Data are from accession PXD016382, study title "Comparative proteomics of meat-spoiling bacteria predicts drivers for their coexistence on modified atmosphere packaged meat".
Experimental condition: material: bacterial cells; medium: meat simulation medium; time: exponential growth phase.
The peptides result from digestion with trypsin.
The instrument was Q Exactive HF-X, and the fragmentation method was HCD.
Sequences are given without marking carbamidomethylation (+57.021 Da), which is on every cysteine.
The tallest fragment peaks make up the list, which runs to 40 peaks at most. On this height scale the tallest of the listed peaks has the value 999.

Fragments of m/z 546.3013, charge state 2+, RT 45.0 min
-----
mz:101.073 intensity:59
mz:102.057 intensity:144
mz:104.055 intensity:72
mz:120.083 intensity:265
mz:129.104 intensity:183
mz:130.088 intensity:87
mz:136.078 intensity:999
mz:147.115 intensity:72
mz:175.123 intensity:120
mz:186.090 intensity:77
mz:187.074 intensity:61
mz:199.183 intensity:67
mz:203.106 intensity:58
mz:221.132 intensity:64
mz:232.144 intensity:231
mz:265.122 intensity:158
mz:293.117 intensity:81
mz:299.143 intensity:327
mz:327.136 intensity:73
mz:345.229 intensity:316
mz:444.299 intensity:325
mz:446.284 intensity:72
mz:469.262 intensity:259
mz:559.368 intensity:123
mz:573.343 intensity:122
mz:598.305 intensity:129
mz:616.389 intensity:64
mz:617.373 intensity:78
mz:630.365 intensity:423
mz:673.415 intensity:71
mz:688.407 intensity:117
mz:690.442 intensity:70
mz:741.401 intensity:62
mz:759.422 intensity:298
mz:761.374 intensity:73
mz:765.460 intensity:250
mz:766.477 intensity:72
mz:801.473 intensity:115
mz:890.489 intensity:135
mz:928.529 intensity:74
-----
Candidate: YYYQTIIK (good, 90%)
Modified residues: none
Share of listed intensity explained: 29%
Bonds covered: 3 of 7
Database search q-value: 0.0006
Observed mass: 1090.588 Da
Interpreted peaks:
mz,ion
147.115,y1
765.460,y6
928.529,y7
327.136,b2
130.088,y1-NH3
299.143,a2
136.078,imm. Y